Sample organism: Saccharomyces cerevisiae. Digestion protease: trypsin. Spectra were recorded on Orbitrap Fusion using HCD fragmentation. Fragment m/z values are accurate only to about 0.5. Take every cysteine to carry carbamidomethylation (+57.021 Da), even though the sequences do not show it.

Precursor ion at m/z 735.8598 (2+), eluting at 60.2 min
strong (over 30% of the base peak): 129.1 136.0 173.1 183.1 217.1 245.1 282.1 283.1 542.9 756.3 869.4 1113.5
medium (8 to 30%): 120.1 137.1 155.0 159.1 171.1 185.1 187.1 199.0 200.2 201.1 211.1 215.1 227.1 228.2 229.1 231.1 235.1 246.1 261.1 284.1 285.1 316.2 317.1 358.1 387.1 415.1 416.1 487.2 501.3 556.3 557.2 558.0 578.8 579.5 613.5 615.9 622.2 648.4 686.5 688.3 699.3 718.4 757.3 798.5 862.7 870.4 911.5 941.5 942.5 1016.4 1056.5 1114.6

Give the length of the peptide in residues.
Length: 12 residues.

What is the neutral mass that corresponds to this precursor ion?
A neutral mass of 1469.705 Da follows from (m/z − 1.00728) × 2.

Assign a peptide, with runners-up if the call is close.
EDLPFIGYTYSR[Label:13C(6)15N(4)] (confidence 99%)

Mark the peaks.
185.1 y1, 699.3 y5, 756.3 y6, 869.4 y7, 1016.4 y8, 1113.5 y9, 245.1 b2, 358.1 b3, 227.1 b2-H2O, 217.1 a2, 120.1 imm. F, 136.0 imm. Y, 757.3 y6 isotope, 870.4 y7 isotope, 1114.6 y9 isotope

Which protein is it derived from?
Serine/threonine-protein kinase CBK1 (CBK1, P53894), residues 735 to 746.